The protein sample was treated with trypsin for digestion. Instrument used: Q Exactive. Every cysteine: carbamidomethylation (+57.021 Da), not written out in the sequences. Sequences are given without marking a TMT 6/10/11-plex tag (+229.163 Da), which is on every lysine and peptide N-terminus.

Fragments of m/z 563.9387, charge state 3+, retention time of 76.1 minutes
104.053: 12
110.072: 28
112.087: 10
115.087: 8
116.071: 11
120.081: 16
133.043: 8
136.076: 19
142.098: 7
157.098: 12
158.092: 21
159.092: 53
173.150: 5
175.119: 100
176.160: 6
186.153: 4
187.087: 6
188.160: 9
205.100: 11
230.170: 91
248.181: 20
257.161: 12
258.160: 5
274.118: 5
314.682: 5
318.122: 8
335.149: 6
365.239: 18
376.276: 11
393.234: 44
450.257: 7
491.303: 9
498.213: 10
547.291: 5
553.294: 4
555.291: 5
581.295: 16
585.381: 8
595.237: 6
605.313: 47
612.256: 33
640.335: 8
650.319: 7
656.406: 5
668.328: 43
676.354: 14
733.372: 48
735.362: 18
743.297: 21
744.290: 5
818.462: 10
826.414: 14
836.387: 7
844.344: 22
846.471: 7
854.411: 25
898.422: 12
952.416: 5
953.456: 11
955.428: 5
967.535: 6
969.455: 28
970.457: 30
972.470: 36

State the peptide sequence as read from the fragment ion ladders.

From precursor m/z 563.9387 and charge 3+, the neutral mass comes to 1688.794 Da.

Reading the y ions from the C-terminus, with water plus a proton (19.018) as the start:
y1 175.119: +156.101 = R
y2 335.149: +160.030 = C(+57.02)
y3 498.213: +163.064 = Y
y4 612.256: +114.043 = N
y5 743.297: +131.041 = M
y6 844.344: +101.047 = T
Spacing between the final y ion and MH+: 845.46 = an unassigned stretch

b series from the N-terminal end, starting value H+ (1.007):
b1 393.234: +392.227 = Y with the terminal +229.16
b3 605.313: +212.079 = a gap consistent with D + P
b4 676.354: +71.041 = A
b5 733.372: +57.018 = G

Between the cleavages of b 733.372 and y 844.344, by the precursor mass: 113.09 = L/I

Putting the steps together: Y{212.079}AGLTMNYCR. This is not a full sequence. L = Leu or Ile.

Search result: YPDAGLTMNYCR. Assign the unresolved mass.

212.079: PD, 212.080 by calculation
Calculated mass 1688.785 Da; observed 1688.794 Da.

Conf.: confident
Peak assignments: {"175.119": "y1", "335.149": "y2", "498.213": "y3", "612.256": "y4", "743.297": "y5", "844.344": "y6", "393.234": "b1", "605.313": "b3", "676.354": "b4", "733.372": "b5", "158.092": "y1-17", "318.122": "y2-17", "365.239": "a1", "104.053": "Imm-M", "112.087": "Imm-R-17", "133.043": "Imm-C(cam)", "136.076": "Imm-Y", "230.170": "intact tag"}
Likely interfering peptide: YGMSWVR, charge 2, m/z 564.30; its peaks: b2 450.257, b3 581.295, b4 668.328, y6 735.362, b5 854.411